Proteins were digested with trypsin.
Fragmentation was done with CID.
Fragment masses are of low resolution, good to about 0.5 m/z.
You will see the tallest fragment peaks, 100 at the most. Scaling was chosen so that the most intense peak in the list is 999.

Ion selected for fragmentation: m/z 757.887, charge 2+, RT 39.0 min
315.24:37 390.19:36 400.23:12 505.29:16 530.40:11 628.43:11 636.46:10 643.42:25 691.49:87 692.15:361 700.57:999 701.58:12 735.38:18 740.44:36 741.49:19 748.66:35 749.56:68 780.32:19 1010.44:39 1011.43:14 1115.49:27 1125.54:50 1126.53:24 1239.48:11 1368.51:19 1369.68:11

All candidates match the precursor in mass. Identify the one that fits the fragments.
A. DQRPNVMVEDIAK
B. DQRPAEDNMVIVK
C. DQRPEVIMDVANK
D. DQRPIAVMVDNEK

Which one? D, DQRPIAVMVDNEK. The b and y ions that match come to 5 for A, 5 for B, 5 for C and 12 for D.

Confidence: 99%
Identified fragments:
m/z 390.19: y3
m/z 1115.49: y10
m/z 700.57: y12++
m/z 780.32: b7
m/z 1010.44: b9
m/z 1125.54: b10
m/z 1239.48: b11
m/z 1368.51: b12
m/z 691.49: y12-H2O++
m/z 748.66: parent-H2O++
m/z 1011.43: b9 M+1
m/z 1126.53: b10 M+1
m/z 1369.68: b12 M+1